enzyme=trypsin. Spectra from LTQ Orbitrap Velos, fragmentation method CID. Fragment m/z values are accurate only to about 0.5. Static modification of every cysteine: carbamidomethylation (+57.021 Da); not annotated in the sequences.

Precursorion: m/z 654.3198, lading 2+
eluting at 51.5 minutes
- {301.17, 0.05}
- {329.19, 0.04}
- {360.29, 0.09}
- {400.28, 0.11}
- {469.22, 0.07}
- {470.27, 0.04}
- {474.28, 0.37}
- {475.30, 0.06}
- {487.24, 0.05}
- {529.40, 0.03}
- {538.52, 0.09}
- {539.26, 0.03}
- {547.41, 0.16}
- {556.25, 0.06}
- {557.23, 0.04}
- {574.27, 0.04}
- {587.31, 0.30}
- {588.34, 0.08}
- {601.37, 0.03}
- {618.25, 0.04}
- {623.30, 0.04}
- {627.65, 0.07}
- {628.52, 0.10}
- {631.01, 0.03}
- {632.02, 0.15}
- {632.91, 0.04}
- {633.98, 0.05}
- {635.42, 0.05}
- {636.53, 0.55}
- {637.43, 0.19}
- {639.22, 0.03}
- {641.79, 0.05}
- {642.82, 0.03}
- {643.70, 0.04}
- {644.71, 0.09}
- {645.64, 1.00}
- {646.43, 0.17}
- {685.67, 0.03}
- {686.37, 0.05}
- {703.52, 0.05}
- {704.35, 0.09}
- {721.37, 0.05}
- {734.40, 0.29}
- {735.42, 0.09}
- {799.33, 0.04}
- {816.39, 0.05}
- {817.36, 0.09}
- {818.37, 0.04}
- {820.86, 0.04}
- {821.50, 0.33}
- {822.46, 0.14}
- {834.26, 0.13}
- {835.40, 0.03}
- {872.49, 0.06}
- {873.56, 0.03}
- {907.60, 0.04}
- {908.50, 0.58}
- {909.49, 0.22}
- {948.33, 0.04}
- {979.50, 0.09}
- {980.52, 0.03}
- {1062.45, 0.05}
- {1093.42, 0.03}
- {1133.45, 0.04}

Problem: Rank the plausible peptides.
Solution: VDNASSFLNNAR (99%)

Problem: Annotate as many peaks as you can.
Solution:
y3 360.29
y4 474.28
y5 587.31
y6 734.40
y7 821.50
y8 908.50
y9 979.50
y10++ 547.41
b3 329.19
b4 400.28
b5 487.24
b6 574.27
b7 721.37
b9 948.33
b10 1062.45
b11 1133.45
y10-H2O++ 538.52
b5-H2O 469.22
b6-H2O 556.25
b7-NH3 704.35
b8-H2O 816.39
b8-NH3 817.36
a3 301.17
parent-H2O++ 645.64
y4 13C 475.30
y5 13C 588.34
y6 13C 735.42
b8-NH3 13C 818.37
y7 13C 822.46
y8 13C 909.49
y9 13C 980.52

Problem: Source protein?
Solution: Immunogenic protein P37 (BB_K45, O50846), residues 162 to 173.

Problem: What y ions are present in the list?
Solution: y3, y4, y5, y6, y7, y8, y9 and y10.